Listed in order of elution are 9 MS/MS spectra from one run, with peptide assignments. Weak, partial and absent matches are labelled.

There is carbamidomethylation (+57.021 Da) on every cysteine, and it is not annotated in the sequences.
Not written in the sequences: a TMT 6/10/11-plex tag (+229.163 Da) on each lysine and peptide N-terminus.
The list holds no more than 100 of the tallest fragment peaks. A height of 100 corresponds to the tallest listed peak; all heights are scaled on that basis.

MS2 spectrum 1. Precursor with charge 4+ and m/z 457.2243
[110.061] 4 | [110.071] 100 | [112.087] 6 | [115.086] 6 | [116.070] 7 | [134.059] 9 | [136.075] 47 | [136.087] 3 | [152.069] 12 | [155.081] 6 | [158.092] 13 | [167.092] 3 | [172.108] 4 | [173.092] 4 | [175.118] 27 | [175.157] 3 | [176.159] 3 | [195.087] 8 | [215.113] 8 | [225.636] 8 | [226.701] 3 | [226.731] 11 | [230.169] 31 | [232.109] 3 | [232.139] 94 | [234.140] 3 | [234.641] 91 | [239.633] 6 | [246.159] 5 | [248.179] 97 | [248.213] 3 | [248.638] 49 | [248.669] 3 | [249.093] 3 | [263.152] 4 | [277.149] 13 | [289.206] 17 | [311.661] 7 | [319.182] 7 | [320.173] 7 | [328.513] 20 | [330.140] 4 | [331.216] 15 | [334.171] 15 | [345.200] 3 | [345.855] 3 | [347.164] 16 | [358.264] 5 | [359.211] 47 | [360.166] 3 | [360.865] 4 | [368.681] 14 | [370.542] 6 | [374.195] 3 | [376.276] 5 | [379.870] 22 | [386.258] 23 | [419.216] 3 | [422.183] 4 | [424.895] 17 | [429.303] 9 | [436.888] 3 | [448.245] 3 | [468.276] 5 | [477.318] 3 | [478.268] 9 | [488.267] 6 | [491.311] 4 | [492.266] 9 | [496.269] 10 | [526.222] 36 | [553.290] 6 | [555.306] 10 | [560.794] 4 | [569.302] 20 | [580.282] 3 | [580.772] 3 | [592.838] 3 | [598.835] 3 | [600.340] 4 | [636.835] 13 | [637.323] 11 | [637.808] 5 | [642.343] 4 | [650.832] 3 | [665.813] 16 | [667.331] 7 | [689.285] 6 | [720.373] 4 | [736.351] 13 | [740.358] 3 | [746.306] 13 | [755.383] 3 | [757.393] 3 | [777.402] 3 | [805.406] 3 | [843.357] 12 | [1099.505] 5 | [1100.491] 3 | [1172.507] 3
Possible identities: no confident match

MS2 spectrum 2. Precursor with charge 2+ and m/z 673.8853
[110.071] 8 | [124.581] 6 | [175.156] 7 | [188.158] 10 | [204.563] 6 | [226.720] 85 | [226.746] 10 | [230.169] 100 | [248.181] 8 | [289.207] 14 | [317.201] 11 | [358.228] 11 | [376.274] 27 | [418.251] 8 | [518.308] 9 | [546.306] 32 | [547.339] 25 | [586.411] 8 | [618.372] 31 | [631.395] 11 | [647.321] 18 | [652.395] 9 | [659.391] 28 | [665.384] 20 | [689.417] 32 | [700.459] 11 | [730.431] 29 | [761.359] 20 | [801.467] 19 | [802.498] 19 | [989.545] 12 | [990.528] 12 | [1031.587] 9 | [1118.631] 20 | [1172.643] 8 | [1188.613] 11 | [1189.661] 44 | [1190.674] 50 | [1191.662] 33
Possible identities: {"QSSDNPIK": "85%"}
Theoretical neutral mass: 1345.7607 Da
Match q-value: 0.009
Stretches of unproven order: S2-D4, P6-I7
Ions assigned: {"376.274": "y1", "586.411": "y3", "700.459": "y4", "989.545": "y7", "358.228": "b1", "647.321": "b4", "761.359": "b5", "230.169": "tag ion"}
Probably mixed in: STQLAAGNK, charge 2, m/z 674.40; its peaks: b2 418.251, b3 546.306, y3 547.339, y4 618.372, b4 659.391, y5 689.417, b5 730.431, b6 801.467, y6 802.498

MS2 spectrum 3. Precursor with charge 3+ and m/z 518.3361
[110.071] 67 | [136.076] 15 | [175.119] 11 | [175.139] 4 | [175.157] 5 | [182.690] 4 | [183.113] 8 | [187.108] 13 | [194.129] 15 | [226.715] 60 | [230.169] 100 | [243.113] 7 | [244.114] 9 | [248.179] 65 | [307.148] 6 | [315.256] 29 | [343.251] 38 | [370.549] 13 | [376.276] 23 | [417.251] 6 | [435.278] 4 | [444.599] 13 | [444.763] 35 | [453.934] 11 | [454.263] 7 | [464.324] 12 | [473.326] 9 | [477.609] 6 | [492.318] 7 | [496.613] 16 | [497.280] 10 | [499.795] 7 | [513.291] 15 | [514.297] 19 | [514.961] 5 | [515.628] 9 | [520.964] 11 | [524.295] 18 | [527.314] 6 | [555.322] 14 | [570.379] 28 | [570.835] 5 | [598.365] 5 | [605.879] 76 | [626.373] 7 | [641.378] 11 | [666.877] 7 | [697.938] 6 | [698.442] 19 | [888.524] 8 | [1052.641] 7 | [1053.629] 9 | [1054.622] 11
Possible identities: {"LPGEKPPK": "90%"}
Theoretical neutral mass: 1551.9957 Da
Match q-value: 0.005
Stretches of unproven order: P2-E4
Ions assigned: {"376.276": "y1", "473.326": "y2", "570.379": "y3", "464.324": "y4^2", "605.879": "y7^2", "343.251": "b1", "626.373": "b4", "492.318": "b5^2", "315.256": "a1", "641.378": "PGEK internal", "230.169": "tag ion"}

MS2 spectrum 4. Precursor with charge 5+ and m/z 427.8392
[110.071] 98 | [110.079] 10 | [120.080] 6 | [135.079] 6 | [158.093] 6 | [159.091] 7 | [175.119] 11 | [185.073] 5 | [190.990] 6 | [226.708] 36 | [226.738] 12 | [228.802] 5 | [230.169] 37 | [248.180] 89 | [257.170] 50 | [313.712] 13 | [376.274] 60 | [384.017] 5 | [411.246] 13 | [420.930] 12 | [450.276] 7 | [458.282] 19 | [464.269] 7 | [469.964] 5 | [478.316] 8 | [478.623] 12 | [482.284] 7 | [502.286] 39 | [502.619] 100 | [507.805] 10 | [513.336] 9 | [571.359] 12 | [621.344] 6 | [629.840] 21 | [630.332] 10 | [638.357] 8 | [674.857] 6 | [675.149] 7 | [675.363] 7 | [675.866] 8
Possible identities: unidentified

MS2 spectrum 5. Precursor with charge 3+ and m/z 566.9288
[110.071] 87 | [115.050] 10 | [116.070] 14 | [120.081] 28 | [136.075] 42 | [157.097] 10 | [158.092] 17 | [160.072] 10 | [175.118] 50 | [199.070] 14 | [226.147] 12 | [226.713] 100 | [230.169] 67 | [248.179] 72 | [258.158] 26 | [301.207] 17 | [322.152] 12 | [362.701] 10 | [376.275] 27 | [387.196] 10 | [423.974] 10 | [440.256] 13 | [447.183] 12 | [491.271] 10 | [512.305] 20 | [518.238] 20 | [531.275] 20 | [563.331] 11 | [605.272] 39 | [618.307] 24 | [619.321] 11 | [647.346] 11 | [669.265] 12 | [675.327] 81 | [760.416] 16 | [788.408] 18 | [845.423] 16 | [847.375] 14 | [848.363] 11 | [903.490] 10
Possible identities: {"WDSGLGGQSMEM[+15.9949]R": "80%", "WDSGLGGQSM[+15.9949]EMR": "15%"}
Ions assigned for the leading candidate: {"175.118": "y1", "322.152": "y2", "669.265": "y5", "531.275": "b2", "618.307": "b3", "675.327": "b4", "788.408": "b5", "845.423": "b6", "158.092": "y1-17", "258.158": "y2-64", "387.196": "y3-64", "518.238": "y4-64", "605.272": "y5-64", "847.375": "y8-64", "447.183": "y8-18^2", "760.416": "a5", "230.169": "tag ion"}

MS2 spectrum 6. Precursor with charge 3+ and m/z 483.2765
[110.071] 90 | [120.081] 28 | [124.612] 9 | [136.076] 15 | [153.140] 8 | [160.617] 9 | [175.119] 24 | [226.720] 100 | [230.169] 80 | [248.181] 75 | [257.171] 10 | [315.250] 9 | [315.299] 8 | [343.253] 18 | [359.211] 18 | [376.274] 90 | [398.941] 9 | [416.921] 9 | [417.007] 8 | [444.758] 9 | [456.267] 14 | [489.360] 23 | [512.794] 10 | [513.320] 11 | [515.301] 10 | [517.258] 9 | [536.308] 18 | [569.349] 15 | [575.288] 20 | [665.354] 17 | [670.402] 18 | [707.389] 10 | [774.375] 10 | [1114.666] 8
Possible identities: {"EPLTLECK": "98%"}
Theoretical neutral mass: 1446.8158 Da
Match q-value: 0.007
Stretches of unproven order: none
Ions assigned: {"376.274": "y1", "536.308": "y2", "665.354": "y3", "359.211": "b1", "456.267": "b2", "569.349": "b3", "670.402": "b4", "230.169": "tag ion"}

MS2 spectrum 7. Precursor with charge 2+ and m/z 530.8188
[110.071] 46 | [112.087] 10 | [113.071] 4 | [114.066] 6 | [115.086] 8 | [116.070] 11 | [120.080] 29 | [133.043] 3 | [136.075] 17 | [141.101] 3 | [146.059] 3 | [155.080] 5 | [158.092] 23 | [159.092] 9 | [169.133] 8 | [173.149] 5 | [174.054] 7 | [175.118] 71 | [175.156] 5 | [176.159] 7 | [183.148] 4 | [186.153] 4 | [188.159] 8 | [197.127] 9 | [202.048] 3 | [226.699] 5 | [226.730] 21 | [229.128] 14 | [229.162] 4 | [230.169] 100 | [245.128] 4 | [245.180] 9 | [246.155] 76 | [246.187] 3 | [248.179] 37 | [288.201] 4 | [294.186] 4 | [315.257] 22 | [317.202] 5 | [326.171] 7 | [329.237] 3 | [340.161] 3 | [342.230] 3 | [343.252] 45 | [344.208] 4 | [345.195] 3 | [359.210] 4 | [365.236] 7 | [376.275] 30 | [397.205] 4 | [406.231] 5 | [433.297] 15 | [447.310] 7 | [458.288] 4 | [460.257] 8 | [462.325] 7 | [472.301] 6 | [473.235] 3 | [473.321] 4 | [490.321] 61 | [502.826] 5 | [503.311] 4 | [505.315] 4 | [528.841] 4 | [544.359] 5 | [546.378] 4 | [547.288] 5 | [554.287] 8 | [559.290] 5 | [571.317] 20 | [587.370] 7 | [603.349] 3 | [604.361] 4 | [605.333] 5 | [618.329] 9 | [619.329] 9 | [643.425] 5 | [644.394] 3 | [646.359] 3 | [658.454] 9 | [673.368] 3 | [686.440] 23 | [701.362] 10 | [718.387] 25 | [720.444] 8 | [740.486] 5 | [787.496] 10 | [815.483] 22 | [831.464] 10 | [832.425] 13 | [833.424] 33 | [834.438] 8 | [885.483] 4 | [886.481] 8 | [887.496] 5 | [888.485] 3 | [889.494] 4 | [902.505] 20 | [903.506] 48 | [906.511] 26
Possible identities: {"LFPVEAR": "85%"}
Theoretical neutral mass: 1059.6280 Da
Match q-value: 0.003
Stretches of unproven order: none
Ions assigned: {"175.118": "y1", "246.155": "y2", "571.317": "y5", "718.387": "y6", "343.252": "b1", "490.321": "b2", "587.370": "b3", "686.440": "b4", "815.483": "b5", "158.092": "y1-17", "229.128": "y2-17", "554.287": "y5-17", "701.362": "y6-17", "315.257": "a1", "462.325": "a2", "658.454": "a4", "787.496": "a5", "326.171": "PVE internal", "397.205": "PVEA internal", "473.235": "FPVE internal", "112.087": "imm(R-17)", "120.080": "imm(F)", "230.169": "tag ion"}

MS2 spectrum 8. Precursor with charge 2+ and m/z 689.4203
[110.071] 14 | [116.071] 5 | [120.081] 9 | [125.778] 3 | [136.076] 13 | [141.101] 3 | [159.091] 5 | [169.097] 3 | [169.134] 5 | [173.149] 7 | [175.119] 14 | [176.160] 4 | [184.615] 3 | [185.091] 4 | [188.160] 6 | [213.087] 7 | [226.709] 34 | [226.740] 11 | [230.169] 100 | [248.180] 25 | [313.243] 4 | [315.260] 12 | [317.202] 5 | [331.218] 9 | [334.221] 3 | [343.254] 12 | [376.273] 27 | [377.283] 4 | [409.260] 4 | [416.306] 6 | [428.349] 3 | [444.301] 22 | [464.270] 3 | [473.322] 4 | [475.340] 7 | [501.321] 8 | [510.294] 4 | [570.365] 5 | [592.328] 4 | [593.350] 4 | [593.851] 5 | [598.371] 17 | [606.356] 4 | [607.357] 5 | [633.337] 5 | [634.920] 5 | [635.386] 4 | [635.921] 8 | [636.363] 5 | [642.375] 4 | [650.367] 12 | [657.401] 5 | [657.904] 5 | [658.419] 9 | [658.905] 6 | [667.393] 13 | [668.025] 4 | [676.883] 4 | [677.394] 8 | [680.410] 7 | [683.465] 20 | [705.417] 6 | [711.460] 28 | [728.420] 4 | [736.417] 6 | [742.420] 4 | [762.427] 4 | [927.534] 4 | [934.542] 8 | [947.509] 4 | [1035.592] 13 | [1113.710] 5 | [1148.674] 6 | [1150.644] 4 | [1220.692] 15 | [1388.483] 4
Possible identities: {"LTGPIPPQIGR": "85%"}
Theoretical neutral mass: 1376.8343 Da
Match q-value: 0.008
Stretches of unproven order: P6-G10
Ions assigned: {"175.119": "y1", "667.393": "y6", "934.542": "y9", "1035.592": "y10", "343.254": "b1", "444.301": "b2", "501.321": "b3", "598.371": "b4", "711.460": "b5", "650.367": "y6-17", "315.260": "a1", "416.306": "a2", "683.465": "a5", "230.169": "tag ion"}

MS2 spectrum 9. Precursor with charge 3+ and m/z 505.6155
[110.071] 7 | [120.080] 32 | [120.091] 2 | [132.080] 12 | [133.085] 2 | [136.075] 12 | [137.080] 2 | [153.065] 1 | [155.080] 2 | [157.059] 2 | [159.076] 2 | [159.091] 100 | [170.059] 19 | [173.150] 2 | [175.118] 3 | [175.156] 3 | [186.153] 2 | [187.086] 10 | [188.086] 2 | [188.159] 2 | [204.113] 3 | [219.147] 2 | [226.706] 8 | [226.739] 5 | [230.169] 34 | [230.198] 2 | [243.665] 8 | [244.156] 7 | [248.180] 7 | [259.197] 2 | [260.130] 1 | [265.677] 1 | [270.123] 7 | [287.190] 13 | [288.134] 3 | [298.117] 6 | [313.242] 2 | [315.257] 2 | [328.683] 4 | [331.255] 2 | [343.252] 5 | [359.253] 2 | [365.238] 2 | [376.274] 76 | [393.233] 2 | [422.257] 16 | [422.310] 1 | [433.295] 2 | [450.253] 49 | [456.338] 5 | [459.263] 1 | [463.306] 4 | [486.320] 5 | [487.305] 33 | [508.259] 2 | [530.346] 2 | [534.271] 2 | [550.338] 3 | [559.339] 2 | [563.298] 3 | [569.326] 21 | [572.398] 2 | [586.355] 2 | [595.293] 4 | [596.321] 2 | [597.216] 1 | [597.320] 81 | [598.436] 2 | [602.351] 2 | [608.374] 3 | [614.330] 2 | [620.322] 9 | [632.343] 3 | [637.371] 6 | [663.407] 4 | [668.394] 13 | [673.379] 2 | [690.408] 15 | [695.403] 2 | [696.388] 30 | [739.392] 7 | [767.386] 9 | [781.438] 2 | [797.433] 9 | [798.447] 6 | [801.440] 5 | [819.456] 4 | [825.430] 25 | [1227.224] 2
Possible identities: {"GYFVEWQK": "85%"}
Theoretical neutral mass: 1513.8335 Da
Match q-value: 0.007
Stretches of unproven order: W6-Q7
Ions assigned: {"376.274": "y1", "690.408": "y3", "819.456": "y4", "287.190": "b1", "450.253": "b2", "597.320": "b3", "696.388": "b4", "825.430": "b5", "486.320": "y2-18", "487.305": "y2-17", "244.156": "y2-17^2", "673.379": "y3-17", "801.440": "y4-18", "259.197": "a1", "422.257": "a2", "569.326": "a3", "668.394": "a4", "797.433": "a5", "120.080": "imm(F)", "136.075": "imm(Y)", "159.091": "imm(W)", "230.169": "tag ion", "137.080": "imm(Y) iso1", "798.447": "a5 iso1"}

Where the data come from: The sample was obtained from Arabidopsis thaliana. The study compares the proteome response to endoplasmic reticulum stress, induced by tunicamycin, in seedlings of two Arabidopsis ecotypes (Col and Ler) differing in stress sensitivity, with a bzip28 bzip60 double mutant in the Col background as a further control. Untreated and treated seedlings were analysed in three biological replicates using TMT isobaric labelling, so each run holds a mix of conditions. Peptides were generated by digestion with trypsin. Acquired on Q Exactive with HCD.